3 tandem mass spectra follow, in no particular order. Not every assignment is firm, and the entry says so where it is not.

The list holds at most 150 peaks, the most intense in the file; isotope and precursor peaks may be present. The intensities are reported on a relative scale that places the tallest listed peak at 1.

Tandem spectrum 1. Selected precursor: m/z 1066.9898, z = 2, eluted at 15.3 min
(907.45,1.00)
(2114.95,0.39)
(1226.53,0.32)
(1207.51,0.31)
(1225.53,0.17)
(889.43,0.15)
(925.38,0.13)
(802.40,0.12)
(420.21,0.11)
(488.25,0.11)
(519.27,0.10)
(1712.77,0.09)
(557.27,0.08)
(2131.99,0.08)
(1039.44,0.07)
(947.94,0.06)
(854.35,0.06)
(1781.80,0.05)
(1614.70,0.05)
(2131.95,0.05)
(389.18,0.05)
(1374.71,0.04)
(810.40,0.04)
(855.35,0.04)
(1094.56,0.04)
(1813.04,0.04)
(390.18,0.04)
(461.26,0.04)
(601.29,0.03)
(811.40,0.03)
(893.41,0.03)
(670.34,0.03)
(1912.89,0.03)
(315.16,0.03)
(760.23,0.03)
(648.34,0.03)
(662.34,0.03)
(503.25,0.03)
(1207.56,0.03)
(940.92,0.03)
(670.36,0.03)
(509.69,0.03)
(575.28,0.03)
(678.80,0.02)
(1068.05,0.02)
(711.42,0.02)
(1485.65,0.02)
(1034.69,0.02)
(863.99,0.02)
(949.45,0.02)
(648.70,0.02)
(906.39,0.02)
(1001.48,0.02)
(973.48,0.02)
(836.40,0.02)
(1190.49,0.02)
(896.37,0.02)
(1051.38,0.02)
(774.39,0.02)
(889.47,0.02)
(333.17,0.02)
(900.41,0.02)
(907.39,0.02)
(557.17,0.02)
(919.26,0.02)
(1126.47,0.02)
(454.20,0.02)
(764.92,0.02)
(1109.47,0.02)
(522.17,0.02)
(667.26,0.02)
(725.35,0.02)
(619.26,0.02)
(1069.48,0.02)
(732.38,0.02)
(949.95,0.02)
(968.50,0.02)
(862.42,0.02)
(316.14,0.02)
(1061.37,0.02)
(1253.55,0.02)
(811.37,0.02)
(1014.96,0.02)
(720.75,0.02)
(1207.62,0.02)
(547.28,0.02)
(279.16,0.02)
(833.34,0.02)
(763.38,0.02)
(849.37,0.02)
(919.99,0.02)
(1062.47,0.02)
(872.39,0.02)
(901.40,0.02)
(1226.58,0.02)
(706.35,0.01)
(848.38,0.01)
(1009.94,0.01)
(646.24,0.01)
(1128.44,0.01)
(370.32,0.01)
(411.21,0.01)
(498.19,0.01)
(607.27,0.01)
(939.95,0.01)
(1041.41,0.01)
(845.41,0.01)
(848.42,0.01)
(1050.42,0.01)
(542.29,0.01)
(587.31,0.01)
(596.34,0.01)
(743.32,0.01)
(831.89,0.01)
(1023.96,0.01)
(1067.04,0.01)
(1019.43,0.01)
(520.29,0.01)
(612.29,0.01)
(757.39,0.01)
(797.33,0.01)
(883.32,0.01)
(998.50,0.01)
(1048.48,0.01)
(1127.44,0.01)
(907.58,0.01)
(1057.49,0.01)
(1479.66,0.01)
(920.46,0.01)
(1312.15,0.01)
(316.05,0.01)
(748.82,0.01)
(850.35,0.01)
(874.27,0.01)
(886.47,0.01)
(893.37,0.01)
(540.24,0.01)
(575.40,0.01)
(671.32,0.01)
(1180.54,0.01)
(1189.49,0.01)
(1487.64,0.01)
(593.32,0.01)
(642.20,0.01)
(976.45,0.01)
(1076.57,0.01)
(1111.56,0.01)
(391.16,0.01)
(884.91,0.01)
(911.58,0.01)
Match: no peptide assigned

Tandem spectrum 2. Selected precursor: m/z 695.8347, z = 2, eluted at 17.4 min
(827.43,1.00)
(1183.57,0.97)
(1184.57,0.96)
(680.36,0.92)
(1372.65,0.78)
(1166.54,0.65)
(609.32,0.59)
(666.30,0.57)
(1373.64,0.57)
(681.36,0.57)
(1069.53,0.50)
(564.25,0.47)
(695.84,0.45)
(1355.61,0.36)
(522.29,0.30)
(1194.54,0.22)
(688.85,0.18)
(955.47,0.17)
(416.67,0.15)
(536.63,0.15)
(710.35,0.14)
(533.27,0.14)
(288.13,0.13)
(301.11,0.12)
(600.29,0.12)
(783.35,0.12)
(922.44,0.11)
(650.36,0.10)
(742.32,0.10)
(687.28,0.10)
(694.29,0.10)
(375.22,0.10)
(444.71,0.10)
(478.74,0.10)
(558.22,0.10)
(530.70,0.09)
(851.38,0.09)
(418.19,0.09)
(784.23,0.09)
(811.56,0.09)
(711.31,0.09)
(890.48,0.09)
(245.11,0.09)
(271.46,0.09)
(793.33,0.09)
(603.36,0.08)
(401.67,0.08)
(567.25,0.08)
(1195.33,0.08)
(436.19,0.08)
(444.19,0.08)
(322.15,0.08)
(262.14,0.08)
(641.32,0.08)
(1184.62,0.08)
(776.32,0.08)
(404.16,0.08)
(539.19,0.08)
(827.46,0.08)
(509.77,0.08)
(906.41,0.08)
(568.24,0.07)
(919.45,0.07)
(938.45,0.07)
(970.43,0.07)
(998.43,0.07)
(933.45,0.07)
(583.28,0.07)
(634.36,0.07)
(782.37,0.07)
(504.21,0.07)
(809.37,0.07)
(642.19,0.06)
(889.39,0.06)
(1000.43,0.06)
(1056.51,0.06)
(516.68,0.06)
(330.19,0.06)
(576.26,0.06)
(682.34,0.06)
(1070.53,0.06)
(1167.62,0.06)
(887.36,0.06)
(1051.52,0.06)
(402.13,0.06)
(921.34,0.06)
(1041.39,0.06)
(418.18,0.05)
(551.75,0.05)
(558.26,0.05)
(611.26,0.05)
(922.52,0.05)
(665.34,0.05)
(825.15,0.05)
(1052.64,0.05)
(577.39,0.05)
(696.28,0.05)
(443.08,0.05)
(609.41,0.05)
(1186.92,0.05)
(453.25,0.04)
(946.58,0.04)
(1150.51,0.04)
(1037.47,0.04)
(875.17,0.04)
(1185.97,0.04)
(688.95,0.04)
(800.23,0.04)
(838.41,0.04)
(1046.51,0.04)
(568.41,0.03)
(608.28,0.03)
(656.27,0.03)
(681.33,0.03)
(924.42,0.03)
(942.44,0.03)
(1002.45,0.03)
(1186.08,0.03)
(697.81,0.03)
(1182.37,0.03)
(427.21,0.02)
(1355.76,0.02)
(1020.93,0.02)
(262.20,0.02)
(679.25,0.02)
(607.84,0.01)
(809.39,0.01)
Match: none found

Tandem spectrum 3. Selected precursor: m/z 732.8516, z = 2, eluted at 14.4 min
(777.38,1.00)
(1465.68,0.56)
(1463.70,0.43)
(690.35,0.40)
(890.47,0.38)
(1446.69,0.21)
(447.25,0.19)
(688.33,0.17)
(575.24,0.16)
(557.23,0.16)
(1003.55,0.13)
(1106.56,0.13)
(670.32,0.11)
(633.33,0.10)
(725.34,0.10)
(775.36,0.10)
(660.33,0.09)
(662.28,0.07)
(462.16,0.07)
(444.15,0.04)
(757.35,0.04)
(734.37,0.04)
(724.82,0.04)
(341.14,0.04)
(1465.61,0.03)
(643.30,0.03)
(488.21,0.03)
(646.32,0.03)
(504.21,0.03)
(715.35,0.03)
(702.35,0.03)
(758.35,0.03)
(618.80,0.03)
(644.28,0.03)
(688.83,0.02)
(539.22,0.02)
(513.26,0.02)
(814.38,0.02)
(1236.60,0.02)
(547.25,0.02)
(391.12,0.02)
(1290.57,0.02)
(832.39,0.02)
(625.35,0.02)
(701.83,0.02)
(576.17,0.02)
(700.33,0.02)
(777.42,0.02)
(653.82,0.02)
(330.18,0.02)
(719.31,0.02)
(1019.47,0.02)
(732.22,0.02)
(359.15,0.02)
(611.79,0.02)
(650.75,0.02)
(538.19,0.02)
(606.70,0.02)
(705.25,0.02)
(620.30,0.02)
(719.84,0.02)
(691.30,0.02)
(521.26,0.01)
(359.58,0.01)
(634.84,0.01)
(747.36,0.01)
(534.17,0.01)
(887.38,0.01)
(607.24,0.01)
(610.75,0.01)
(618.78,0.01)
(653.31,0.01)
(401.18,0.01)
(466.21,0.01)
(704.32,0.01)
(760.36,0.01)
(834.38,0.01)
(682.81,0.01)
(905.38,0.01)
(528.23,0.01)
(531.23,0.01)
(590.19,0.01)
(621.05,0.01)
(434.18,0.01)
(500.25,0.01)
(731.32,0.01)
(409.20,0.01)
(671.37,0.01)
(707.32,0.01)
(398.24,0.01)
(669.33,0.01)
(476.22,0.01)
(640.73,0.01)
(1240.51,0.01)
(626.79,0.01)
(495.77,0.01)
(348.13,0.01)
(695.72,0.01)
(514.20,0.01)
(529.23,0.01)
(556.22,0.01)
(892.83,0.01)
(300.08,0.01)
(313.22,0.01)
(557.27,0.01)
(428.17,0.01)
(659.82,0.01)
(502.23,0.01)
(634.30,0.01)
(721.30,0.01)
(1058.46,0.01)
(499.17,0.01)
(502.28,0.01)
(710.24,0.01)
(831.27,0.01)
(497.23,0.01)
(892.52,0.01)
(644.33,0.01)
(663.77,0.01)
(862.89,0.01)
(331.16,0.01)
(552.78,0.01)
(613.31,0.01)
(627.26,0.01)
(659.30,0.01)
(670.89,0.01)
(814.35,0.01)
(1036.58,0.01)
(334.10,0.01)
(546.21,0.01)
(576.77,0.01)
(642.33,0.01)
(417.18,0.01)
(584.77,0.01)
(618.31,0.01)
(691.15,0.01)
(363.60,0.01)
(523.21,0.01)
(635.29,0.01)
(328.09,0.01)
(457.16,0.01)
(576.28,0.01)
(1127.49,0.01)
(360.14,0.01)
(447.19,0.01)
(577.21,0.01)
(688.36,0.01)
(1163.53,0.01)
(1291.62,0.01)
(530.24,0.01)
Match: no confident match

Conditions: Biological source: Homo sapiens. Proteins were cut into peptides with trypsin. Tandem mass spectra were obtained on timsTOF Pro by means of CID fragmentation.